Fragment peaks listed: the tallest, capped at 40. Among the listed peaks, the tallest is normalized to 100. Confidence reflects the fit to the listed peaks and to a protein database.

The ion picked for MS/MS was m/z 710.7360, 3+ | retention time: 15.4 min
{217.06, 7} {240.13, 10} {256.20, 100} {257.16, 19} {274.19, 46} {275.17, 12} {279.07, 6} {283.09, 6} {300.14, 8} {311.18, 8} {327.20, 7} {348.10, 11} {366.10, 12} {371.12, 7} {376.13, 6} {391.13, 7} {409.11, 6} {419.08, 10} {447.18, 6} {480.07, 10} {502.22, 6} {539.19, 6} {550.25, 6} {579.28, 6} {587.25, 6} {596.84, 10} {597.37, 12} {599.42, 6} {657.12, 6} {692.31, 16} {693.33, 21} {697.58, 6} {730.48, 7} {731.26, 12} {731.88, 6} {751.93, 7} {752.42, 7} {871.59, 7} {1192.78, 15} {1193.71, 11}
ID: SETAPAAPAAAPPAEKAPVKKK
Confidence: 90%
Molecular formula: C95H160N26O29 | Calculated monoisotopic mass: 2129.1845 Da | Explained intensity: 20% | Bonds covered: 7 of 21 | Stretches of unproven order: S1-E2, T3-A4, P5-A7, P8-A11, P12-K16, V19-K22
Matched peaks: b2 = 217.06 | b4-H2O = 371.12 | y4 = 502.22 | b6-H2O = 539.19 | y11++ = 597.37 | y5 = 599.42 | b16++ = 731.26 | y15++ = 751.93 | y18++ = 871.59 | y11 = 1192.78 | y11 M+1 = 1193.71

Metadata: Biological source: Homo sapiens. Sample details: strain: HEK293A; material: cells; genotype: co-transfected NTD-RRP1B and CTD-PP1g split TurboID; treatment: biotin labeling; time: 4 h biotin labeling; extract: streptavidin affinity purification, on-bead digestion. Enzymatic digestion was performed using trypsin. The fragmentation method was HCD, and the measurements were made on LTQ Orbitrap. Fragment masses are of low resolution, good to about 0.5 m/z.